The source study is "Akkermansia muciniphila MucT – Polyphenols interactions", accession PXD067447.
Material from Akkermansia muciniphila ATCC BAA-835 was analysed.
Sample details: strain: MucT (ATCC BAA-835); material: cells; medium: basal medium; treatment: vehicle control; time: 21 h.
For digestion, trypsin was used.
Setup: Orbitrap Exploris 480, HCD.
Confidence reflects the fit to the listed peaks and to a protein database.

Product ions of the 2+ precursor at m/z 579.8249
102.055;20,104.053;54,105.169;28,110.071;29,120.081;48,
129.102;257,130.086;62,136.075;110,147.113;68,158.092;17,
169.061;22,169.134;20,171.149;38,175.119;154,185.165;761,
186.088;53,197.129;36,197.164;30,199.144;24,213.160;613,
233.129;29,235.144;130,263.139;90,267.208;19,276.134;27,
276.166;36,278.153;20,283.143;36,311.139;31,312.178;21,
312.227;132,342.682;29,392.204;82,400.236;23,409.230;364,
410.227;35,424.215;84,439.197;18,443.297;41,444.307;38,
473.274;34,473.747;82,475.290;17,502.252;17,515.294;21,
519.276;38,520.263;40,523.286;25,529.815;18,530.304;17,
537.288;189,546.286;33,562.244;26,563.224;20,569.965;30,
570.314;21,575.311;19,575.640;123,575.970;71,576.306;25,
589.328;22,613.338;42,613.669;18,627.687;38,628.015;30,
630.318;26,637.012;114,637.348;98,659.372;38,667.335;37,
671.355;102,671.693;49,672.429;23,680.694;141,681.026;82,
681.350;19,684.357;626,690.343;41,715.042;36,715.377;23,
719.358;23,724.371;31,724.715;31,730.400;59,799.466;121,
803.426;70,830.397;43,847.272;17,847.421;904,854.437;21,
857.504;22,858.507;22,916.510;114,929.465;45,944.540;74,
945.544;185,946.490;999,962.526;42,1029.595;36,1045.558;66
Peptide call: LVVYFQPHR
Probability: 0.99
Next best: n/a
Precursor mass error: +0.6 ppm
Share of listed intensity explained: 65%
Backbone bonds with an ion: 8 of 8
Protein match: Multifunctional fusion protein (murB, B2UPW2)
Protein positions: 357-365
Neutral mass: 1157.635 Da
Fragment assignments: 946.490 y7 | 847.421 y6 | 185.165 a2 | 684.357 y5 | 213.160 b2 | 409.230 y3 | 537.288 y4 | 175.119 y1 | 312.227 b3 | 235.144 internal VY-28 | 136.075 Imm-Y | 263.139 internal VY | 424.215 y6^2 | 473.747 y7^2 | 392.204 y3-17 | 1045.558 y8 | 120.081 Imm-F | 929.465 y7-17 | 830.397 y6-17 | 520.263 y4-17 | 171.149 internal VV-28 | 519.276 y4-18 | 667.335 y5-17 | 283.143 internal YF-28 | 311.139 internal YF | 342.682 y5^2 | 110.071 Imm-H | 276.134 internal FQ | 523.286 y8^2 | 199.144 internal VV | 312.178 y2 | 439.197 internal YFQ | 158.092 y1-17 | 475.290 b4